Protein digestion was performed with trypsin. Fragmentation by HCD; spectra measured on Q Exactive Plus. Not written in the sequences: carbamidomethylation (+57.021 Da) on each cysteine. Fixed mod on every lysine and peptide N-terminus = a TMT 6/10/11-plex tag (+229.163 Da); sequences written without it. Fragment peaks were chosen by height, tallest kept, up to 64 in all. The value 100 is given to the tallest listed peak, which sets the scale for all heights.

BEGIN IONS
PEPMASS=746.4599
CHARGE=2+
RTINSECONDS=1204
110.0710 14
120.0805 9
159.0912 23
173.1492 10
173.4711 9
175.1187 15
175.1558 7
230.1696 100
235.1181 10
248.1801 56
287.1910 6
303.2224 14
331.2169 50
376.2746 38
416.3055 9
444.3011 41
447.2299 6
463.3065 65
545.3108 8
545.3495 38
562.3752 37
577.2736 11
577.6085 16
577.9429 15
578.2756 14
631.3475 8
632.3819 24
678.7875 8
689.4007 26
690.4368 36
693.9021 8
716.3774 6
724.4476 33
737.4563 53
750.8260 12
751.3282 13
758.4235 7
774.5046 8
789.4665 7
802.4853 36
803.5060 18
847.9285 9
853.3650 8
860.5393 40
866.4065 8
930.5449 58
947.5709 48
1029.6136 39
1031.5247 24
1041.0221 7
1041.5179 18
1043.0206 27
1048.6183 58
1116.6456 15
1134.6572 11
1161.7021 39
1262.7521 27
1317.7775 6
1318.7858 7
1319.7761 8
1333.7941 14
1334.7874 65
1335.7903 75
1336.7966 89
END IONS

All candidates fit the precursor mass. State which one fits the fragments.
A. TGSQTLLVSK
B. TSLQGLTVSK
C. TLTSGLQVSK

The answer is C, TLTSGLQVSK. The b and y ions that match come to 8 for A, 8 for B and 17 for C.

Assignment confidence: almost certain, 99%
Annotated peaks:
  230.17 tag ion
  463.31 y2
  930.54 b7
  1048.62 y8
  737.46 parent-H2O^2
  331.22 b1
  947.57 y7
  444.30 b2
  860.54 y6
  1161.70 y9
  1029.61 b8
  376.27 y1
  545.35 b3
  562.38 y3
  690.44 y4
  802.49 b6
  689.40 b5
  632.38 b4
  1116.65 b9
  303.22 a1
  416.31 a2